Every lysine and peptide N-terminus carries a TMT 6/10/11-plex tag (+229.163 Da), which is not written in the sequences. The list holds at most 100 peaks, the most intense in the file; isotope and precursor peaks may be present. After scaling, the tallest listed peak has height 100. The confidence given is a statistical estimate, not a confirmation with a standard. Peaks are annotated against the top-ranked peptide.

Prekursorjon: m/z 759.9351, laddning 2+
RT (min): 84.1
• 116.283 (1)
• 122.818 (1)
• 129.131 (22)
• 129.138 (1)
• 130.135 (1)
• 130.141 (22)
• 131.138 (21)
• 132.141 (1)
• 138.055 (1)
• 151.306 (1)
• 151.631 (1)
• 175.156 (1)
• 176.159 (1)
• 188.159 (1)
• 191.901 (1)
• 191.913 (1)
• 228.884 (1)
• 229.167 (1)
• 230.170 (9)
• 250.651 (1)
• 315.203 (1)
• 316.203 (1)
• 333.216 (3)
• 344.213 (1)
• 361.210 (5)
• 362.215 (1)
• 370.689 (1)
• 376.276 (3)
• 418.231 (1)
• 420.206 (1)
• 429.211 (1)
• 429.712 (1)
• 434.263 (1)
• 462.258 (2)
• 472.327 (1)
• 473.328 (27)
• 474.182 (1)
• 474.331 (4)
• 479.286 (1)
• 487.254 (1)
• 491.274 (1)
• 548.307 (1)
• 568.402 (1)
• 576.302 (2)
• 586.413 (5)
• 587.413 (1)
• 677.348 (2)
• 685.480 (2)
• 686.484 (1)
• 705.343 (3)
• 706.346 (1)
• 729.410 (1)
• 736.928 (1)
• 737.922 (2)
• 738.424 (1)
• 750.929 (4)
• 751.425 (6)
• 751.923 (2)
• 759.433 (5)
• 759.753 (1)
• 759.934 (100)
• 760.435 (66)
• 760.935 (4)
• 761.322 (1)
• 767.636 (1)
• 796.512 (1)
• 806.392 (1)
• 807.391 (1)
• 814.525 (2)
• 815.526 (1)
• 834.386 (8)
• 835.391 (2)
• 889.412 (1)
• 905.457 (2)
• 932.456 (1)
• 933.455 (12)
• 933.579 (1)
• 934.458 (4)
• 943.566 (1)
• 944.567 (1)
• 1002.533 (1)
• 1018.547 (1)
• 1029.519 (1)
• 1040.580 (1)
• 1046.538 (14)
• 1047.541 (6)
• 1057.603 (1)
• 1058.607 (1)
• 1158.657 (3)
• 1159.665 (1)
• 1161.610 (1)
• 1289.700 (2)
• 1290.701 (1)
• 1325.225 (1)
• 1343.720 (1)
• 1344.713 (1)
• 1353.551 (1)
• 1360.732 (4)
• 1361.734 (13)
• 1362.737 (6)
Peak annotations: 376.276 is y1, 473.328 is y2, 586.413 is y3, 685.480 is y4, 814.525 is y5, 943.566 is y6, 1057.603 is y7, 1158.657 is y8, 361.210 is b1, 462.258 is b2, 576.302 is b3, 705.343 is b4, 834.386 is b5, 933.455 is b6, 1046.538 is b7, 568.402 is y3-H2O, 796.512 is y5-H2O, 1040.580 is y7-NH3, 1029.519 is b7-NH3, 333.216 is a1, 434.263 is a2, 548.307 is a3, 677.348 is a4, 806.392 is a5, 905.457 is a6, 1018.547 is a7, 750.929 is p-H2O²⁺, 751.425 is p-NH3²⁺, 759.934 is p²⁺, 474.182 is internal-TNEE, 230.170 is intact tag, 129.131 is reporter ion, 129.138 is reporter ion, 130.135 is reporter ion, 130.141 is reporter ion, 131.138 is reporter ion, 132.141 is reporter ion isotope, 362.215 is b1 isotope, 474.331 is y2 isotope, 587.413 is y3 isotope, 686.484 is y4 isotope, 706.346 is b4 isotope, 751.923 is p-NH3²⁺ isotope, 760.435 is p²⁺ isotope, 760.935 is p²⁺ 2nd isotope, 807.391 is a5 isotope, 815.526 is y5 isotope, 835.391 is b5 isotope, 934.458 is b6 isotope, 944.567 is y6 isotope, 1047.541 is b7 isotope, 1058.607 is y7 isotope, 1159.665 is y8 isotope
Peptide matches:
1) MTNEEVLPK [99%]
Mods: only the fixed ones
Elemental formula: C61[13C]8H117N13[15N]2O20S
Theoretical neutral mass: 1517.8529 Da
Cleavages seen: 8 of 8
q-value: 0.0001

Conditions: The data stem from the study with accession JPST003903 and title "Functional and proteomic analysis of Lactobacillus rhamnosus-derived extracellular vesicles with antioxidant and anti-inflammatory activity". The biological material was derived from Lacticaseibacillus rhamnosus. Conditions of this sample: strain: BS-Pro-8 (KCTC 15876BP); material: bacterial vesicles (extracellular vesicles and cell-derived vesicles, pooled); method: TMT 6-plex, nano-LC C18, Orbitrap Exploris 480; tmt channels: extracellular vesicles and cell-derived vesicles. Protease used: trypsin. Precursor fragmentation: HCD.